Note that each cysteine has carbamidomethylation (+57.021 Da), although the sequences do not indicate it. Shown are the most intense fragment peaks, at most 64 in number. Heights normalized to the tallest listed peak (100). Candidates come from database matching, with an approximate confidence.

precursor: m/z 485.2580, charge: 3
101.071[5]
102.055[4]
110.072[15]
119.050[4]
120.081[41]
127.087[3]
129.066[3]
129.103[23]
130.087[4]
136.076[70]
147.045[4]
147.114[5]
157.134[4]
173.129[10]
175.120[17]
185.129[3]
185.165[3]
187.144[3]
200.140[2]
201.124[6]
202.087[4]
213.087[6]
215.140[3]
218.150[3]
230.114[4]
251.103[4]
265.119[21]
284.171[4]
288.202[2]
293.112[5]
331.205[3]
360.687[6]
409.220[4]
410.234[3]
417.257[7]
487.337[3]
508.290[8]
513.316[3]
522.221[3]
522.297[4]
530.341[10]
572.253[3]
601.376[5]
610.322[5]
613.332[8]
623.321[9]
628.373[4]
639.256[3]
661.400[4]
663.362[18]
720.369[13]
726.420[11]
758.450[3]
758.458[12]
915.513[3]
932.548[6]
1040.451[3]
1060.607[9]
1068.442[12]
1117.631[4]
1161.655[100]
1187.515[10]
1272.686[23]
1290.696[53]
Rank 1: YETQLRPPFFR
How sure: secure, 99%
PTMs: none; Theoretical neutral mass: 1452.7514 Da; Precursor mass error: +0.5 ppm; Bond coverage: 7 of 10; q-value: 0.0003; Measured neutral mass: 1452.752 Da; Order not shown by the fragments: P7-F10
Assignments: immonium Q at 101.071; immonium E at 102.055; immonium F at 120.081; immonium Y at 136.076; y1 at 175.120; TQ internal at 230.114; a2 at 265.119; b2 at 293.112; y6(2+) at 410.234; b4 at 522.221; y8-17(2+) at 522.297; y5 at 663.362; y7-17 at 915.513; y7 at 932.548; y8 at 1060.607; y9 at 1161.655; y10-18 at 1272.686; y10 at 1290.696

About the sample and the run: Sample from Enterobacter cloacae. Sample conditions: strain: ATCC 23355; material: cell lysate; extract: streptavidin enrichment of click-labelled proteins. Protease for the digest: trypsin. Spectra from Q Exactive Plus. The peak lists were processed by MaxQuant, which moves fragments of known charge to their 1+ m/z.